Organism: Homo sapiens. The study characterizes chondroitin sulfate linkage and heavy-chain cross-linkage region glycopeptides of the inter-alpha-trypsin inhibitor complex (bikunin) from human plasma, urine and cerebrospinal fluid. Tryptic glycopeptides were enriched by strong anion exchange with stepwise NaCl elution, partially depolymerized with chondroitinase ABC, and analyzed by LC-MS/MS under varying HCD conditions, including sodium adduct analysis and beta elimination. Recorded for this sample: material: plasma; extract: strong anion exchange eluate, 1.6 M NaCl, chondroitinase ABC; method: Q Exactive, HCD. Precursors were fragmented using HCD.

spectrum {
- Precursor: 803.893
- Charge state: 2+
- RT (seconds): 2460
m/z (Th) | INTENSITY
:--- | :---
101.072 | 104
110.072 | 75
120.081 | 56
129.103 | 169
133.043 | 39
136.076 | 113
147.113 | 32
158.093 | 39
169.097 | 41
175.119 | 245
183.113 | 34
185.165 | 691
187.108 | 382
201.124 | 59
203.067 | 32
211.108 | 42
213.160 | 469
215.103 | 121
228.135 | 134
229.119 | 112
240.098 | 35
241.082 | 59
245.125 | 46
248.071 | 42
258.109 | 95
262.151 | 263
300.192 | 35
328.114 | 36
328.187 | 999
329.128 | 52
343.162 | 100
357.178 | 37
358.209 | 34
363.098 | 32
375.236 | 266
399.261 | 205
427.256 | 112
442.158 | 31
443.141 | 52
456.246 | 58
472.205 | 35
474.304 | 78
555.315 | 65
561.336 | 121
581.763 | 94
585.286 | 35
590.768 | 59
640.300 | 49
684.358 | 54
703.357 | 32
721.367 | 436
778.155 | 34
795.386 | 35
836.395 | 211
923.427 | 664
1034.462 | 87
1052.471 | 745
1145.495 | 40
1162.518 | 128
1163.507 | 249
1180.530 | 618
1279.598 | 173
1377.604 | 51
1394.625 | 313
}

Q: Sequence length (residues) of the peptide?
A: 14 residues.

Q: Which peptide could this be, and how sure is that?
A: VLDVQESDC(+57.02)SVLSR
How sure: firm
Runners-up: none

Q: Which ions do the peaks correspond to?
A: 101.07 immonium Q, 133.04 immonium C(cam), 158.09 y1-NH3, 169.10 internal-SV-H2O, 175.12 y1, 183.11 internal-LS-H2O, 185.17 a2, 187.11 internal-SV, 201.12 internal-LS, 203.07 internal-SD, 213.16 b2, 215.10 internal-DV, 228.14 internal-VQ, 229.12 internal-LD, 240.10 internal-QE-H2O, 245.13 y2-NH3, 248.07 internal-C(+57.02)S, 258.11 internal-QE, 262.15 y2, 300.19 a3, 328.19 b3, 343.16 internal-DVQ, 357.18 internal-VQE, 358.21 y3-NH3, 363.10 internal-SDC(+57.02), 375.24 y3, 399.26 a4, 427.26 b4, 456.25 internal-LDVQ, 472.21 internal-DVQE, 474.30 y4, 555.32 b5, 561.34 y5, 581.76 y10-H2O^2, 590.77 y10^2, 640.30 y11^2, 684.36 b6, 703.36 y6-H2O, 721.37 y6, 795.39 precursor-NH3^2, 836.40 y7, 923.43 y8, 1034.46 y9-H2O, 1052.47 y9, 1162.52 y10-H2O, 1163.51 y10-NH3, 1180.53 y10, 1279.60 y11, 1377.60 y12-NH3, 1394.63 y12

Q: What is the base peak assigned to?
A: m/z 328.187 is b3: the first 3 residues (VLD), charge 1+.